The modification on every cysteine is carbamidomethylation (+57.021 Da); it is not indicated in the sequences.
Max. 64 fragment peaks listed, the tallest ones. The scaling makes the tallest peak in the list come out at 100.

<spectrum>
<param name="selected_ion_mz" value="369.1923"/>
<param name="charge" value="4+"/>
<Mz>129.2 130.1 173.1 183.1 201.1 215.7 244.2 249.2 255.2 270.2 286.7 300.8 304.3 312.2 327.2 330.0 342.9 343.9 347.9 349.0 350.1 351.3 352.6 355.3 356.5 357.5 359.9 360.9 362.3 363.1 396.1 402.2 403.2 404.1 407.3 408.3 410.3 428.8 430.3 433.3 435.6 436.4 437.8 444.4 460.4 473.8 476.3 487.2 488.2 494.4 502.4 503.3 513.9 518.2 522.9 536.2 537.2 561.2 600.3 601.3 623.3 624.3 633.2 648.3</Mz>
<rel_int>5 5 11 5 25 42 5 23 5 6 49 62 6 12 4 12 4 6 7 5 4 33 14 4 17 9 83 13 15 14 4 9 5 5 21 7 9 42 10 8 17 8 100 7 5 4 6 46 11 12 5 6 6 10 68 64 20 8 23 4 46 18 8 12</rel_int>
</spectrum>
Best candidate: RLCGLEPSKEER
Conf.: high, 99%
Other contenders: n/a
Elemental formula: C60H104N20O21S | Theoretical neutral mass: 1472.7406 Da | Precursor error: -0.3 ppm | Intensity explained: 41% | Bonds covered: 9 of 11 | Order not fixed by the main ion series: R1-L2, E11-R12
Fragment ions: [(129.2, "a1"), (215.7, "b3^2"), (249.2, "y6^3"), (270.2, "b2"), (300.8, "b5^2"), (304.3, "y2"), (330.0, "y8^3"), (402.2, "a3 or y10^3"), (430.3, "b3"), (433.3, "y3"), (437.8, "y7^2"), (487.2, "b4"), (488.2, "b4 iso1"), (494.4, "y8^2"), (522.9, "y9^2"), (561.2, "y4"), (600.3, "b5"), (601.3, "b5 iso1"), (648.3, "y5")]

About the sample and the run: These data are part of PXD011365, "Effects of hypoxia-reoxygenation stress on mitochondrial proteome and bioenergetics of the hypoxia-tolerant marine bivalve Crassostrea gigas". Origin (species): Magallana gigas. Sample details: material: gill mitochondria; extract: phosphoprotein-enriched mitochondrial proteins. Digestion: trypsin. Fragments were measured at unit resolution, so match them within 0.5 m/z.